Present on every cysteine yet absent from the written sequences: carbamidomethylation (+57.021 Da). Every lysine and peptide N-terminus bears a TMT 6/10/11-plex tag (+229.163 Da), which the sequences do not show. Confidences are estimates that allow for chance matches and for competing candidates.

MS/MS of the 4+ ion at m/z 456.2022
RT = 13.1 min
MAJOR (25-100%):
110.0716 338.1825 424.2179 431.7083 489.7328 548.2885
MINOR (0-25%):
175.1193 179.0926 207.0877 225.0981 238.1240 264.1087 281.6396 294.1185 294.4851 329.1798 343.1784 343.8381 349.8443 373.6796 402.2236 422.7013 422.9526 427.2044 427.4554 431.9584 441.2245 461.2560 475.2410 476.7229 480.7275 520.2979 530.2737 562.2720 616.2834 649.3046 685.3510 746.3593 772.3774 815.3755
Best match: SSGSHSHS(ph)PSSHYR - very strong, 99%
Mods: phosphorylation on S8; Molecular formula: C69[13C]4H110N24[15N]O28P; Mass error: +0.1 ppm; Share of listed intensity explained: 71%; Cleavages seen: 10 of 13; Source protein: Protein MTSS 1 (Mtss1, Q8R1S4); Taxon: Mus musculus; Order not shown by the fragments: S1-G3, H7-S8
Ion assignments:
110.07	immonium H
175.12	y(1)
207.09	internal SH-H2O
225.10	internal SH
238.12	y(3)^2
281.64	y(4)^2
338.18	y(2)
343.18	b(5)^2
373.68	y(6)^2
431.71	precursor-H3PO4^4
431.96	precursor-H3PO4^4 M+1
461.26	b(3)
475.24	y(3)
476.72	y(8)-H3PO4^2
489.73	b(8)-H3PO4^2
530.27	b(4)-H2O
548.29	b(4)
562.27	y(4)
649.30	y(5)
685.35	b(5)
746.36	y(6)
772.38	b(6)
815.38	y(7)-H3PO4

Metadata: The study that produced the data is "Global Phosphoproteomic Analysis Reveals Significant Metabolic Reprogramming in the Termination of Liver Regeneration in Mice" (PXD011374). In terms of species, the sample is from Mus musculus. Sample conditions: material: liver; extract: phosphopeptides (IMAC enrichment). The digest was prepared with trypsin. Fragmentation by HCD; spectra measured on Q Exactive Plus.